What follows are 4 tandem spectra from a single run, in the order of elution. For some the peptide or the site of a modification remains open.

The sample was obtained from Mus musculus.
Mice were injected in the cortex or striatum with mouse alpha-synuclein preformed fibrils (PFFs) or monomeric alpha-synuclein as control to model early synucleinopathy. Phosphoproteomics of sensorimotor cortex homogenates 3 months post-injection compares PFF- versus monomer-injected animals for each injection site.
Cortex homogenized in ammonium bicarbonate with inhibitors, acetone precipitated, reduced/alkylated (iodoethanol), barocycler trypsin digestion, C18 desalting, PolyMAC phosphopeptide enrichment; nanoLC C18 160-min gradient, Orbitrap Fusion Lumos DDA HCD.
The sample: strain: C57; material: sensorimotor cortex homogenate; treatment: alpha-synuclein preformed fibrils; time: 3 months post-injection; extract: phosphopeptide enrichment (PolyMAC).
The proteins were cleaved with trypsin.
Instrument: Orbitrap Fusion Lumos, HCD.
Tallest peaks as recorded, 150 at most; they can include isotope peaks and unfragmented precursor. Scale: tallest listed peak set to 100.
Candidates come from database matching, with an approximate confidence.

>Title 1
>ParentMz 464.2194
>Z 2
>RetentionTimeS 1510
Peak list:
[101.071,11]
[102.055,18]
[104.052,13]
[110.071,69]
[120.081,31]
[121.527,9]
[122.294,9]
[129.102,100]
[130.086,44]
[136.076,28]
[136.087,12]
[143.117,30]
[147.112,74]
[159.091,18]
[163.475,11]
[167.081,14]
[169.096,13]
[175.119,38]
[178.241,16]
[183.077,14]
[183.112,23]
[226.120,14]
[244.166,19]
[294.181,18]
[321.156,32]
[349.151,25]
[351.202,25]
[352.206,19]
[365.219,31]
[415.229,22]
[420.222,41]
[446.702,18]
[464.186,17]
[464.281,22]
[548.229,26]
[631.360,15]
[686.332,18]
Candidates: no reliable match

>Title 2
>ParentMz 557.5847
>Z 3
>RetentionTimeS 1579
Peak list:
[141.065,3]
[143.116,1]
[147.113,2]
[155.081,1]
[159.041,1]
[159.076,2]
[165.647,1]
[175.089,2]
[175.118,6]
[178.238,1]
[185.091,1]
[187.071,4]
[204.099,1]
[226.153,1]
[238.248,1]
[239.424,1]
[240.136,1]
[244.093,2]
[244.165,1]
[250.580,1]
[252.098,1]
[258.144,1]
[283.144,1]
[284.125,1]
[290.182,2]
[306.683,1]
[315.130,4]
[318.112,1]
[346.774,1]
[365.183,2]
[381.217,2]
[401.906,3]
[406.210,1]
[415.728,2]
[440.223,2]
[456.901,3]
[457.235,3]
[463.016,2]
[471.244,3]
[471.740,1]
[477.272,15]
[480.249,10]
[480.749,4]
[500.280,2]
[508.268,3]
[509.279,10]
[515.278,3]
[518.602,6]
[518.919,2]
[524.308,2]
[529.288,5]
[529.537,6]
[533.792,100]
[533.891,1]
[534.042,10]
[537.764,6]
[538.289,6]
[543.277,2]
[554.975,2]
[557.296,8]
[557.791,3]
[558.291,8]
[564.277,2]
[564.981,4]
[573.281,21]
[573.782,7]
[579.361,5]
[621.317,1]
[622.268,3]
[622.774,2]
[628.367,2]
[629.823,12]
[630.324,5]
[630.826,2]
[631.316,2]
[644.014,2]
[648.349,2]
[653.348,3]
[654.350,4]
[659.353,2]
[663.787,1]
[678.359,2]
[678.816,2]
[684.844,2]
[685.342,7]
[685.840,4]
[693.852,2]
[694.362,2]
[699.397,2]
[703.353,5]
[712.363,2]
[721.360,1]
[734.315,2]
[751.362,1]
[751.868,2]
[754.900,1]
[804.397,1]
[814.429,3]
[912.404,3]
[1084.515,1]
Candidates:
- ADQLADES(ph)LESTRR: 98%
Intensity explained: 25%
Bond coverage: 6 of 13
Order taken from the database: A1-D2, A5-S8, E10-R13
Peak annotations:
- y1, 175.118
- y5, 648.349
- y6++, 381.217
- y10++, 622.268
- y11++, 678.816
- b2, 187.071
- b3, 315.130
- y5-NH3, 631.316
- y7-H3PO4++, 415.728
- y8-H3PO4++, 480.249
- y9-H3PO4++, 537.764
- y10-H3PO4++, 573.281
- y11-H3PO4++, 629.823
- y12-H3PO4++, 693.852
- y12-NH3++, 734.315
- y13-H3PO4++, 751.362
- a2, 159.076
- y8-H3PO4++ 13C, 480.749
- y10-H3PO4++ 13C, 573.782
- y10++ 13C, 622.774
- y11-H3PO4++ 13C, 630.324
- y11-H3PO4++ 13C2, 630.826
- y13-H3PO4++ 13C, 751.868

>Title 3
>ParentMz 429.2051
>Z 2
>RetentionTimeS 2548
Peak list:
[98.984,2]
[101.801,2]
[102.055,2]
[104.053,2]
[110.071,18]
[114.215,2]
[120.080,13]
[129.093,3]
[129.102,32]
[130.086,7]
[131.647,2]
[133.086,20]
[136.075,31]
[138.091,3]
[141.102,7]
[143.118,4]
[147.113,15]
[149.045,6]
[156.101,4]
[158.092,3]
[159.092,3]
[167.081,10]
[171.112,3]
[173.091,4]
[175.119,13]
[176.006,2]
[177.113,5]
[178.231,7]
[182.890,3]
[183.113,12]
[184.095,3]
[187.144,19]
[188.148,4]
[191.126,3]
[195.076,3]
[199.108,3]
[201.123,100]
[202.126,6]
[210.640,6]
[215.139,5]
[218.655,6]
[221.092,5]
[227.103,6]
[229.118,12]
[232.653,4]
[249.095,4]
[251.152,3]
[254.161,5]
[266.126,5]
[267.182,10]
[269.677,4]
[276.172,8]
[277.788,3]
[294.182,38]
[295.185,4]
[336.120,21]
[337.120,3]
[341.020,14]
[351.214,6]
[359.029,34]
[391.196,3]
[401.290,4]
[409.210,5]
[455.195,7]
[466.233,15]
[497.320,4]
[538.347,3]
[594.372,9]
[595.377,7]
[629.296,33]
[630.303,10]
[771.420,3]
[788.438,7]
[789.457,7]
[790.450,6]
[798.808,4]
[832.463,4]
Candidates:
- DLYGDFK: 90%
Intensity explained: 49%
Bond coverage: 5 of 6
Order taken from the database: D1-L2
Peak annotations:
- y1, 147.113
- y2, 294.182
- y3, 409.210
- y4, 466.233
- y5, 629.296
- b2, 229.118
- y1-H2O, 129.102
- y1-NH3, 130.086
- y2-H2O, 276.172
- y3-H2O, 391.196
- a2, 201.123
- internal-YGD, 336.120
- Imm-F, 120.080
- Imm-Y, 136.075
- a2 13C, 202.126
- y2 13C, 295.185
- internal-YGD 13C, 337.120
- y5 13C, 630.303

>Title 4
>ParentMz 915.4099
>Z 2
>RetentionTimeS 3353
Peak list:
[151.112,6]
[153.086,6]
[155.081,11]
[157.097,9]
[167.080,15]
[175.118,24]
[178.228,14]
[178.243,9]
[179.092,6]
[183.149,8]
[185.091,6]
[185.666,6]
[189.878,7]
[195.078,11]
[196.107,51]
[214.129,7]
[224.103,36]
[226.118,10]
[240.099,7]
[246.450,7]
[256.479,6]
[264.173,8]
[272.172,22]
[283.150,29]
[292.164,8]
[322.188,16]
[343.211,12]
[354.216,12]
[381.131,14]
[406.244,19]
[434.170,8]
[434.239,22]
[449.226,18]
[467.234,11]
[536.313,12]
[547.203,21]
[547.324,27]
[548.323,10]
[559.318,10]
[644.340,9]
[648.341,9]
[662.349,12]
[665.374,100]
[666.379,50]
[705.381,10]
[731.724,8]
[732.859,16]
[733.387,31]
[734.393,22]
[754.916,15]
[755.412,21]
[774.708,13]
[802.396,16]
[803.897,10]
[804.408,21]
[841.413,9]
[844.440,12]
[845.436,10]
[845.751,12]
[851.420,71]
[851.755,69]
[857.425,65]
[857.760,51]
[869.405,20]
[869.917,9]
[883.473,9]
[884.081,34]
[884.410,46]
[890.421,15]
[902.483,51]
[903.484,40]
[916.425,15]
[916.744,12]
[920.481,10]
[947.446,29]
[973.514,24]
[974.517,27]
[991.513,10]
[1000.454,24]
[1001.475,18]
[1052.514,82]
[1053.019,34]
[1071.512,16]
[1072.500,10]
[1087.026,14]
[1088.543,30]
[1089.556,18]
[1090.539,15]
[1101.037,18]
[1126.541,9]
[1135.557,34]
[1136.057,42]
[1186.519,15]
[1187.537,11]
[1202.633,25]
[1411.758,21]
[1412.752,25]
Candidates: not identified